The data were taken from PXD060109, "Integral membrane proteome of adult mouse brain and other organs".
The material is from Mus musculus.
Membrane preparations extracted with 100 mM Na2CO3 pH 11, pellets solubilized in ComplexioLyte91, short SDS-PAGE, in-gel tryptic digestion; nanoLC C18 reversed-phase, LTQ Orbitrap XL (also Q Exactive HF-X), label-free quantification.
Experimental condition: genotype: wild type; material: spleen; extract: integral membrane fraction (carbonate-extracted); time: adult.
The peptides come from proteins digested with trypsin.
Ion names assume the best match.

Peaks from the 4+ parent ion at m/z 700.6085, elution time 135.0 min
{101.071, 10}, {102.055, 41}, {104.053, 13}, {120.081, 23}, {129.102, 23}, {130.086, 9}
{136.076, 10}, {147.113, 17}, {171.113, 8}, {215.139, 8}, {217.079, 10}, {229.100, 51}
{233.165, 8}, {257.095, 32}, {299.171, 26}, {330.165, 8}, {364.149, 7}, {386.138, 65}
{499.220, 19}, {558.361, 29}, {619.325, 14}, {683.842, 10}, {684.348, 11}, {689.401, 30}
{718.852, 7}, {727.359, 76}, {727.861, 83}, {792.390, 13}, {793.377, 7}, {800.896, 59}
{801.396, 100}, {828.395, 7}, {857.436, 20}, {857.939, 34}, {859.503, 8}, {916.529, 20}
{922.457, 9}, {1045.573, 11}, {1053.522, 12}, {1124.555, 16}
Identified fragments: y1 147.11; y5 558.36; y6 689.40; y8 859.50; y9 916.53; y10 1045.57; b2 171.11; b3 299.17; b14++ 727.36; b16++ 828.40; y1-H2O 129.10; y1-NH3 130.09; Imm-Q 101.07; Imm-E 102.06; Imm-M 104.05; Imm-F 120.08; b14++ M+1 727.86
Match: LGQIVADAGHSFQEMAVEGGIMGIQIK
Estimated confidence: very likely, 90%
Elemental formula: C122H199N33O38S2
Calculated mass: 2798.4095 Da
Bond coverage: 10 of 26
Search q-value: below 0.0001
From protein: P2X purinoceptor 4 (P2rx4, Q9JJX6)
Residues: 232-258
Order not fixed by the main ion series: L1-G2, I4-E14, M15-A16, G20-I21, G23-I26